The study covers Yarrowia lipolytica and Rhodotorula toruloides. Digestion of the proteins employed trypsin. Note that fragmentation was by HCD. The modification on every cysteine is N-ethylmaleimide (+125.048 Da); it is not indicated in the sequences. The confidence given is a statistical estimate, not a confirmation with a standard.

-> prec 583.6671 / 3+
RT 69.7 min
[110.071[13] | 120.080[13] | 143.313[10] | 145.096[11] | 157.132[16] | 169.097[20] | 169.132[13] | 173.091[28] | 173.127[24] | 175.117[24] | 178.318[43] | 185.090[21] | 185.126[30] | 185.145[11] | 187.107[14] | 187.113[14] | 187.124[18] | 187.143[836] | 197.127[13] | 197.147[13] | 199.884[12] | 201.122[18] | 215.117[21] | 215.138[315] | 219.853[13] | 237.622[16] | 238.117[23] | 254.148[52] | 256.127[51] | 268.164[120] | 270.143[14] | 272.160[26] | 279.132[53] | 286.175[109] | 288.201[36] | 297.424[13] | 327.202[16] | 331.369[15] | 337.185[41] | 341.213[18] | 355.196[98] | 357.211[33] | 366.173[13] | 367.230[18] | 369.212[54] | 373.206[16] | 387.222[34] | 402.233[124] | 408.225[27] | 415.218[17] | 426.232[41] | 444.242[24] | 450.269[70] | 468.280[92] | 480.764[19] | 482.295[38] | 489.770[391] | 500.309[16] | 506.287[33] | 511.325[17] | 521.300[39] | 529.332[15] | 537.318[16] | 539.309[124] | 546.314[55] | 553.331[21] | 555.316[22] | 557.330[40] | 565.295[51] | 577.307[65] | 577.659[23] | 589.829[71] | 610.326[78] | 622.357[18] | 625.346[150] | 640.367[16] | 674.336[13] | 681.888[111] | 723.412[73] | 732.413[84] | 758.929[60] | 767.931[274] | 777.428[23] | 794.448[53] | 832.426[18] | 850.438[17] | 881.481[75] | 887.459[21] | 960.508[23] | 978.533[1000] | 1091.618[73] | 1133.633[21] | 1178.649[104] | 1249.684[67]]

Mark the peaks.
402.233 y4 | 610.326 y6 | 723.412 y7 | 794.448 y8 | 881.481 y9 | 978.533 y10 | 489.770 y10++ | 1091.618 y11 | 546.314 y11++ | 1178.649 y12 | 589.829 y12++ | 1249.684 y13 | 625.346 y13++ | 681.888 y14++ | 732.413 y15++ | 767.931 y16++ | 215.138 b2 | 286.175 b3 | 387.222 b4 | 500.309 b5 | 201.122 y2-NH3 | 777.428 y8-NH3 | 480.764 y10-H2O++ | 758.929 y16-H2O++ | 197.127 b2-H2O | 268.164 b3-H2O | 369.212 b4-H2O | 482.295 b5-H2O | 553.331 b6-H2O | 640.367 b7-H2O | 187.143 a2 | 577.659 prec-H2O+++ | 145.096 internal AT-CO | 157.132 internal IA-CO | 173.091 internal AT | 185.090 internal PS | 185.126 internal IA | 238.117 internal PSA-H2O | 254.148 internal LAS-H2O | 256.127 internal PSA | 272.160 internal LAS | 357.211 internal ATLA | 373.206 internal TLAS | 577.307 internal PSALAH | 110.071 Imm-H

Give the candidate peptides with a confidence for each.
1) TIATLASLPSALAHPSAK: very high

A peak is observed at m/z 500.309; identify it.
The peak at m/z 500.309 comes from b5, that is, the first 5 residues (TIATL), charge 1+.

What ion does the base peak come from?
Ion: y10. m/z: 978.533. Corresponds to the last 10 residues (PSALAHPSAK), charge 1+.

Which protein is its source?
RHTO0S16e04962g1_1 (RHTO0S_16e04962g, A0A061BFY6, Rhodotorula toruloides), residues 448 to 465; number of other genes with the same peptide: 1.